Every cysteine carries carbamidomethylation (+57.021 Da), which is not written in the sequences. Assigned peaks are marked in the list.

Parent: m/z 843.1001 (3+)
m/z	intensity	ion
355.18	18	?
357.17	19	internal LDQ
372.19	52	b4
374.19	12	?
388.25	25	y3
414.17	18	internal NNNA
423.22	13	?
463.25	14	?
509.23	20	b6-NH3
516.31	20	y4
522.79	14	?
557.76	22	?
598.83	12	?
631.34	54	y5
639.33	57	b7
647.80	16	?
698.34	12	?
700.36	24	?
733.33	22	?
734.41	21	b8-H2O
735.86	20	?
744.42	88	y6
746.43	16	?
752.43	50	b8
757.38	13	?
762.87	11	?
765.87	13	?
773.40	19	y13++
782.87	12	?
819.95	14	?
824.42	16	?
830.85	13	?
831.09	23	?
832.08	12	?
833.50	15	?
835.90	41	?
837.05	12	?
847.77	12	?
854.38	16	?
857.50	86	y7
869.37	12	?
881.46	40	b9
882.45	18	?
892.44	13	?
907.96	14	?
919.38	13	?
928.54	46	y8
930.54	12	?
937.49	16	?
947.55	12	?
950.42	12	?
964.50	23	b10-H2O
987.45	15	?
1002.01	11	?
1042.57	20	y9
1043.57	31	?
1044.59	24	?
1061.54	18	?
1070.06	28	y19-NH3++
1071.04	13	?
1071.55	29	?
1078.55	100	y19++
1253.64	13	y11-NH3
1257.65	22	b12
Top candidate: AATQPGLLETFQNNNALLDQIQK, probability 99%
Theoretical neutral mass: 2526.3078 Da
Backbone bonds with an ion: 13 of 22

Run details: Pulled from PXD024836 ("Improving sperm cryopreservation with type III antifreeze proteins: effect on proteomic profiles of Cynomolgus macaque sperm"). Sample details: organism: Macaca fascicularis; material: sperm. Protease used: trypsin. MS instrument: timsTOF Pro.